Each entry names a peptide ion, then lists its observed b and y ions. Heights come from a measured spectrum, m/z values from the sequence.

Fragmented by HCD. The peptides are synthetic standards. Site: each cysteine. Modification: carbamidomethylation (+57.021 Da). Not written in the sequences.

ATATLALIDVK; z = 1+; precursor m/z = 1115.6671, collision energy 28
147.113|4 = y1
246.181|17 = y2
345.177|10 = b4
361.208|24 = y3
458.261|31 = b5
474.292|54 = y4
529.298|80 = b6
587.376|51 = y5
642.382|100 = b7
658.413|42 = y6
755.466|43 = b8
771.497|11 = y7
870.493|50 = b9
872.545|10 = y8
943.582|9 = y9
969.562|14 = b10

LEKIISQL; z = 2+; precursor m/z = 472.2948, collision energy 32
132.102|72 = y1
243.134|86 = b2
260.160|14 = y2
342.718|3 = b6²⁺
347.193|15 = y3
351.231|10 = y6²⁺
371.229|54 = b3
460.277|5 = y4
484.313|100 = b4
597.397|41 = b5
684.429|44 = b6
701.456|47 = y6
812.488|17 = b7
830.498|22 = y7

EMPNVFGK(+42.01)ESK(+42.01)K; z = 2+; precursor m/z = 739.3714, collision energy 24
147.113|1 = y1
261.090|3 = b2
404.250|2 = y3
533.293|3 = y4
571.254|3 = b5
609.330|100 = y10²⁺
674.850|2 = y11²⁺
703.398|2 = y5
760.420|12 = y6
907.488|22 = y7
1006.557|5 = y8
1120.600|3 = y9
1217.652|11 = y10

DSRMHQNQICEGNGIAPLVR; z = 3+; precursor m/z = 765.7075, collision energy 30
175.119|11 = y1
242.666|3 = y4²⁺
359.167|8 = b3
378.166|8 = b6²⁺
435.188|15 = b7²⁺
484.324|29 = y4
490.208|5 = b4
499.217|100 = b8²⁺
555.361|39 = y5
555.759|32 = b9²⁺
593.306|5 = y11²⁺
627.267|30 = b5
635.774|23 = b10²⁺
668.445|11 = y6
700.296|19 = b11²⁺
725.467|29 = y7
728.806|14 = b12²⁺
755.325|13 = b6
785.828|17 = b13²⁺
814.339|16 = b14²⁺
839.510|16 = y8
869.368|10 = b7
870.881|7 = b15²⁺
896.531|38 = y9
903.457|4 = y16²⁺
906.399|5 = b16²⁺
997.427|9 = b8
1025.574|26 = y10
1110.511|13 = b9
1185.604|49 = y11
1298.688|11 = y12

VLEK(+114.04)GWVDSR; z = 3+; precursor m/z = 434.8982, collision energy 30
175.119|8 = y1
213.160|23 = b2
238.627|2 = y4²⁺
262.151|100 = y2
342.202|4 = b3
377.178|76 = y3
414.224|2 = b6²⁺
476.246|68 = y4
481.246|13 = y7²⁺
545.767|6 = y8²⁺
602.309|9 = y9²⁺
662.326|19 = y5
719.347|75 = y6
827.441|7 = b6
961.485|10 = y7
1090.528|2 = y8

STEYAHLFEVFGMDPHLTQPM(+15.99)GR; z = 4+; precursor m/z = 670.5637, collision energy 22
189.087|18 = b2
318.130|2 = b3
401.690|1 = b7²⁺
475.224|2 = b8²⁺
476.229|3 = y4
478.243|2 = y8²⁺
501.567|21 = y13³⁺
526.769|92 = y9²⁺
534.590|6 = y14³⁺
539.746|19 = b9²⁺
584.282|9 = y10²⁺
589.280|18 = b10²⁺
649.803|11 = y11²⁺
662.814|8 = b11²⁺
664.322|8 = y17³⁺
678.313|100 = y12²⁺
691.325|4 = b12²⁺
705.335|2 = y6
710.008|2 = y18³⁺
733.687|5 = y19³⁺
751.848|88 = y13²⁺
788.042|15 = y20³⁺
801.382|22 = y14²⁺
802.373|10 = b7
814.359|5 = b14²⁺
818.419|3 = y7
831.056|57 = y21³⁺
865.903|10 = y15²⁺
949.441|5 = b8
1052.531|2 = y9
1078.484|31 = b9
1177.552|27 = b10

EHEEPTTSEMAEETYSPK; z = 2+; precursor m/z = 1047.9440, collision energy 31
147.113|8 = y1
244.166|47 = y2
267.109|100 = b2
331.198|25 = y3
396.151|78 = b3
494.261|8 = y4
525.194|50 = b4
595.309|14 = y5
686.272|4 = b12²⁺
724.351|13 = y6
853.394|10 = y7
911.374|4 = b8
924.431|16 = y8
983.423|6 = y17²⁺
1055.471|16 = y9
1171.457|5 = b10
1184.514|9 = y10
1242.494|6 = b11
1271.546|17 = y11
1372.594|12 = y12
1473.641|5 = y13
1570.694|67 = y14
1699.737|12 = y15
1828.779|13 = y16

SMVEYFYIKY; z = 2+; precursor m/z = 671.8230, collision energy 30
182.081|9 = y1
219.080|100 = b2
310.176|70 = y2
318.148|23 = b3
423.260|18 = y3
447.191|11 = b4
562.787|1 = y8²⁺
586.324|21 = y4
610.254|4 = b5
733.392|21 = y5
757.323|6 = b6
896.455|34 = y6
920.386|3 = b7
1025.498|40 = y7
1124.566|43 = y8

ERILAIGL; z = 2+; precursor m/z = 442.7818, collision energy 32
132.102|42 = y1
189.123|55 = y2
286.151|6 = b2
302.207|3 = y3
399.235|4 = b3
512.319|14 = b4
583.356|100 = b5
696.440|41 = b6
753.462|31 = b7

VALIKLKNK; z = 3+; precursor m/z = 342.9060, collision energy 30
131.081|5 = y2²⁺
147.113|18 = y1
171.113|26 = b2
261.156|41 = y2
284.197|3 = b3
315.719|23 = y5²⁺
372.261|40 = y6²⁺
389.251|31 = y3
428.803|33 = y7²⁺
464.321|61 = y8²⁺
502.335|68 = y4
630.430|100 = y5
743.514|48 = y6
856.598|2 = y7